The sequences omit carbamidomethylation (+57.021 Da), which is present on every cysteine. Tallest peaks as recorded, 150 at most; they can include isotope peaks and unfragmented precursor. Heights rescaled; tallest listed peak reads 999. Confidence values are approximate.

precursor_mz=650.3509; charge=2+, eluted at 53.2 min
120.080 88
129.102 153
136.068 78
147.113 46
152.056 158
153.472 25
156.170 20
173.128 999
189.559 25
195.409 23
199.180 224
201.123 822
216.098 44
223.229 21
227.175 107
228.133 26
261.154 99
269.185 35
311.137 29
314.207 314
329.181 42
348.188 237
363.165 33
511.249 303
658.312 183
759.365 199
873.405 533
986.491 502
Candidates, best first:
#1 SLIINTFYSNK (99%)
Modifications: none
Elemental formula: C60H94N14O18
Intensity explained: 93%
Bond coverage: 9 of 10
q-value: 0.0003
Observed mass: 1298.687 Da
Residues whose order the peaks leave open: S1-L2
Peak identities: a2 173.128, b2 201.123, y7 873.405, y8 986.491, b3 314.207, y4 511.249, y3 348.188, internal LI-CO 199.180, y6 759.365, y5 658.312, y1-H2O 129.102, internal LI 227.175, y2 261.154, F immonium 120.080, y1 147.113, internal NT 216.098, internal INT 329.181, internal NTF 363.165, internal FY 311.137, internal IN 228.133

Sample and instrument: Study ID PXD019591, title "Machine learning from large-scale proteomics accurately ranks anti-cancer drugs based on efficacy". This one is from Homo sapiens. Sample conditions: material: cancer cell line. The peptides result from digestion with trypsin. Tandem mass spectra were obtained on Q Exactive Plus.